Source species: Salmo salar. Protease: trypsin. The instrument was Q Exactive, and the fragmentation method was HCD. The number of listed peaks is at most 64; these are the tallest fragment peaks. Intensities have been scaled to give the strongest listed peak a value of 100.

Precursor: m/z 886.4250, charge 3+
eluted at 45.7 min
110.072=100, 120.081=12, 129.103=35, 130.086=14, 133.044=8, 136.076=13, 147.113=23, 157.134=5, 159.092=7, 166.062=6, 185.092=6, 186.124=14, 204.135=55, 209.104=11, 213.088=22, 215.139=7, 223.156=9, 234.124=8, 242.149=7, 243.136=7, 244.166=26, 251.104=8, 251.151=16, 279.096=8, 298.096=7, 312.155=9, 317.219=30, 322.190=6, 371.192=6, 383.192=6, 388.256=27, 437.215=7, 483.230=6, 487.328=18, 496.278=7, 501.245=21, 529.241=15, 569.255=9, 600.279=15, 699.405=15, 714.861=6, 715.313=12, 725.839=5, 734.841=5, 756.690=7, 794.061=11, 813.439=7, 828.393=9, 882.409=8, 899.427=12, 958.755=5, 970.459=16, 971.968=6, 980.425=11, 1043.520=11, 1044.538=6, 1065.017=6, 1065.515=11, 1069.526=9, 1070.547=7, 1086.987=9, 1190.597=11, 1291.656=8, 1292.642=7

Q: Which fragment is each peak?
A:
  110.072 imm H
  204.135 y(2)
  129.103 y(1)-H2O
  317.219 y(3)
  388.256 y(4)
  244.166 y(5)++
  147.113 y(1)
  213.088 PD internal
  501.245 a(4)
  487.328 y(5)
  251.151 LH internal
  970.459 b(9)
  699.405 y(7)
  529.241 b(4)
  600.279 b(5)
  186.124 y(2)-H2O
  130.086 y(1)-NH3
  136.076 imm Y
  899.427 b(8)
  120.081 imm F
  715.313 b(6)
  1065.515 y(20)++ isotope
  1190.597 y(11)
  209.104 HA internal
  828.393 b(7)
  312.155 PDV internal
  1069.526 b(10)
  223.156 LH-CO internal
  251.104 a(2)
  133.044 imm C(cam)
  279.096 b(2)
  1291.656 y(12)
  242.149 AAV internal
  437.215 DLHA internal
  496.278 PDVAL internal
  298.096 C[Carbamidomethyl]H internal
  185.092 PD-CO internal
  371.192 ADIA internal
  1065.017 y(20)++
  383.192 PDVA internal
  322.190 LHA internal
  714.861 y(13)++

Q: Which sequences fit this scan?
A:
  YDLHADIAAVC[Carbamidomethyl]HTFTENPDVALGK, near certain

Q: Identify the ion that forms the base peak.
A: The peak at m/z 110.072 is assigned to imm H, which represents the immonium ion of histidine.

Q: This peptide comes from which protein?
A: Albumin 2-like (LOC106570911, A0A1S3M7K5), residues 326 to 349.